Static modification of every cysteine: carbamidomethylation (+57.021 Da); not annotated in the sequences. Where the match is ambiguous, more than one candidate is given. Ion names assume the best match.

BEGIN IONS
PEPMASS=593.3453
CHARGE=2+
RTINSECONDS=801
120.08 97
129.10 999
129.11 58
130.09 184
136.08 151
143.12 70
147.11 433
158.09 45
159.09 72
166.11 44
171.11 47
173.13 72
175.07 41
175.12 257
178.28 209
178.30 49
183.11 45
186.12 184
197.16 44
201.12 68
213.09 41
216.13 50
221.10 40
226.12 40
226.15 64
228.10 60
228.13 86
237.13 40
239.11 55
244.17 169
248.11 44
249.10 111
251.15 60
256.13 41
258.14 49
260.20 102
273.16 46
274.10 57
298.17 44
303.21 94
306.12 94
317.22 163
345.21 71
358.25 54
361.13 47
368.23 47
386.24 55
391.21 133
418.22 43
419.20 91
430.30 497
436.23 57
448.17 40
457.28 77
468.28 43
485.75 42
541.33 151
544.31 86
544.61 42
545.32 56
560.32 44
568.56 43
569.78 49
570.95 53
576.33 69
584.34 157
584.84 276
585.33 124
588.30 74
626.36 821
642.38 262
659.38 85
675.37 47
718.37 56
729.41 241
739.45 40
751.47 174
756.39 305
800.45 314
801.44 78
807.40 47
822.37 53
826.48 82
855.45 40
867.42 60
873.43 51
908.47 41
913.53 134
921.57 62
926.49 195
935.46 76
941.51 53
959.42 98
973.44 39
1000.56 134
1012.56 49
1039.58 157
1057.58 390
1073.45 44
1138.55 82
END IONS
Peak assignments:
147.11: y1
260.20: y2
317.22: y3
430.30: y4
642.38: y6
729.41: y7
800.45: y8
913.53: y9
1000.56: y10
1057.58: y11
186.12: b2
273.16: b3
386.24: b4
457.28: b5
544.31: b6
756.39: b8
926.49: b10
1039.58: b11
129.10: y1-H2O
130.09: y1-NH3
256.13: b3-NH3
368.23: b4-H2O
908.47: b10-H2O
358.25: a4
584.34: precursor-H2O^2
584.84: precursor-NH3^2
258.14: int GSL
Best candidate: KGSLASPDLGLK
Reliability: 0.99
Could also be: none found
PTMs: none
Formula: C52H92N14O17
Calculated mass: 1184.6765 Da
Error: -0.4 ppm
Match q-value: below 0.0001
Protein match: Tudor domain-containing protein 6 (Tdrd6, P61407)
Protein positions: 1721-1732
Protein's organism: Mus musculus
Order taken from the database: P7-D8
Likely interfering peptide: SSADSLPGPISR, 2+, precursor 593.81. Ions: b2 175.07, y1 175.12, b4 361.13, b5 448.17, y6 626.36, y7 739.45, y8 826.48, y9 941.51

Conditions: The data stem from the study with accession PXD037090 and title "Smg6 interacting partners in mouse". The sample under study is from Mus musculus. Conditions of this sample: material: chromatoid body from testis; genotype: control (Smg6 floxed, Ngn3-Cre negative); extract: DDX4 immunoprecipitation (chromatoid body isolation). For digestion, trypsin was used. Spectra were recorded on LTQ Orbitrap Elite using HCD fragmentation.